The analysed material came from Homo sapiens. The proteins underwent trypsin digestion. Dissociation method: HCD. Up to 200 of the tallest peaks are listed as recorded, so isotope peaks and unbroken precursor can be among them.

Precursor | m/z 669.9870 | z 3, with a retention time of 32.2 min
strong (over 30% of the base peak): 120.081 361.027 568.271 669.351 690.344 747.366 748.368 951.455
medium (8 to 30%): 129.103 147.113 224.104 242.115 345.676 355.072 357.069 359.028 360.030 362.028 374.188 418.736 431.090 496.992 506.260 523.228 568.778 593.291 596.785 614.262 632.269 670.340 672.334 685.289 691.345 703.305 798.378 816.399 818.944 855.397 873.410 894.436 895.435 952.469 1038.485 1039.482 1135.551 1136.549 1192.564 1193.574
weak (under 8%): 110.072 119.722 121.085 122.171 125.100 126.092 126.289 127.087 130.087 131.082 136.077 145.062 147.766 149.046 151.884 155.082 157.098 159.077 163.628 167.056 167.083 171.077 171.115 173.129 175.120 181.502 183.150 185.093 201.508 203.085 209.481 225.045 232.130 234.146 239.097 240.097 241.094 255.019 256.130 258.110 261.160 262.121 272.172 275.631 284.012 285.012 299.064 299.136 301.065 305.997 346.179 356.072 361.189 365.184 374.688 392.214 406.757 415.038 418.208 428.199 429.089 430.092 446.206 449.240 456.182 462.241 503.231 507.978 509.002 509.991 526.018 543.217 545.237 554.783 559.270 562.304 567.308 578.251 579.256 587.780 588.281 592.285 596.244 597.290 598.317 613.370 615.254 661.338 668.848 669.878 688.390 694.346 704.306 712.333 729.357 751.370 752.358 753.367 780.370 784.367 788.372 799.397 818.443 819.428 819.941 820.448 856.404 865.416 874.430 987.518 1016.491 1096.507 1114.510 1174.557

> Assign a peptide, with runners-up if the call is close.
ASGSGGGSAALGPSGFGPSGGSGTK, 0.99

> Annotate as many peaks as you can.
120.08 immonium F
121.09 immonium F isotope
127.09 internal GP-CO
129.10 y1-H2O
130.09 y1-NH3
131.08 a2
145.06 internal SG
147.11 y1
155.08 internal GP
157.10 internal PS-CO
159.08 b2
167.08 internal PS-H2O
171.12 internal LG
185.09 internal PS
224.10 internal GPS-H2O
242.12 internal GPS
262.12 internal GFG
299.14 internal GPSG
345.68 y8(2+)
346.18 y8(2+) isotope
365.18 y9-H2O(2+)
374.19 y9(2+)
374.69 y9(2+) isotope
392.21 y4
446.21 internal PSGFG
449.24 y5
456.18 b7-H2O
506.26 y6
543.22 b8-H2O
559.27 y13-H2O(2+)
568.27 y13(2+)
568.78 y13(2+) isotope
587.78 y14-H2O(2+)
588.28 y14-H2O(2+) isotope
593.29 y7
596.79 y14(2+)
597.29 y14(2+) isotope
614.26 b9-H2O
632.27 b9
672.33 y8-H2O
685.29 b10-H2O
690.34 y8
691.35 y8 isotope
703.31 b10
704.31 b10 isotope
729.36 y9-H2O
747.37 y9
748.37 y9 isotope
798.38 b11-H2O
816.40 b11
855.40 b12-H2O
856.40 b12-H2O isotope
873.41 b12
894.44 y10
895.44 y10 isotope
951.46 y11
1038.49 y12
1039.48 y12 isotope
1096.51 b15-H2O
1114.51 b15
1135.55 y13
1136.55 y13 isotope
1174.56 y14-H2O
1192.56 y14
1193.57 y14 isotope

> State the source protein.
Bromodomain-containing protein 2 (BRD2, P25440), residues 590 to 614.

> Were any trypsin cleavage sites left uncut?
None were missed.

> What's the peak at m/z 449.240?
Ion y5 is the peak at m/z 449.240: the last 5 residues (GSGTK), charge 1+.

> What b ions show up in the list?
b2, b9, b10, b11, b12 and b15.